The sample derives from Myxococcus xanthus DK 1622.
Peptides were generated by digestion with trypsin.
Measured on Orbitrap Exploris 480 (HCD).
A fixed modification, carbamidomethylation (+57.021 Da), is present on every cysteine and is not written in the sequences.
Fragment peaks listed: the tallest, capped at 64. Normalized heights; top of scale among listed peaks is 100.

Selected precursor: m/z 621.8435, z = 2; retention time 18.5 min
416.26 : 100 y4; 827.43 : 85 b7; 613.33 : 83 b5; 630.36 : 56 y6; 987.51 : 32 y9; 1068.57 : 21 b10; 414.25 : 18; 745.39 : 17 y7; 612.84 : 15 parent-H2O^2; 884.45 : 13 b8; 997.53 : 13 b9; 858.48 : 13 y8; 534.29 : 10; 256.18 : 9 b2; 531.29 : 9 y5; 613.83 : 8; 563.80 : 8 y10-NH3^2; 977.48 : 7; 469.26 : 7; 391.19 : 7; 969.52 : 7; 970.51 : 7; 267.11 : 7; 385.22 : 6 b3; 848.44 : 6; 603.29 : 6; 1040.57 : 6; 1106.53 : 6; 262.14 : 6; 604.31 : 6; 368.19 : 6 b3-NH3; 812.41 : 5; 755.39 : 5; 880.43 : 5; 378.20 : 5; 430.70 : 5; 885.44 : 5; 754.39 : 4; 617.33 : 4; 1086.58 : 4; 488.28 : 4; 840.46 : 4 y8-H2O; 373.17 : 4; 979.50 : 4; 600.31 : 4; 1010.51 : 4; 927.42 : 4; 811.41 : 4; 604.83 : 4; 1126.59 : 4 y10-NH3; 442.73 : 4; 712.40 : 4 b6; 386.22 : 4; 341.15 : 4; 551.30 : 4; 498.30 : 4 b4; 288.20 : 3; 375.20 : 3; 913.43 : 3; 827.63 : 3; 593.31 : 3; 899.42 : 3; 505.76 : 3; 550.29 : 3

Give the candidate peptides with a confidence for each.
VRELDVDGLAR
Est. probability: 99%
Also possible: none in contention

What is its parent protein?
Uncharacterized protein (MXAN_0816, Q1DE44), residues 456 to 466.

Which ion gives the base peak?
The annotation at m/z 416.26 is y4, which stands for the last 4 residues (GLAR), charge 1+.

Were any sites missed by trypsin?
Number missed: 1, directly after R2.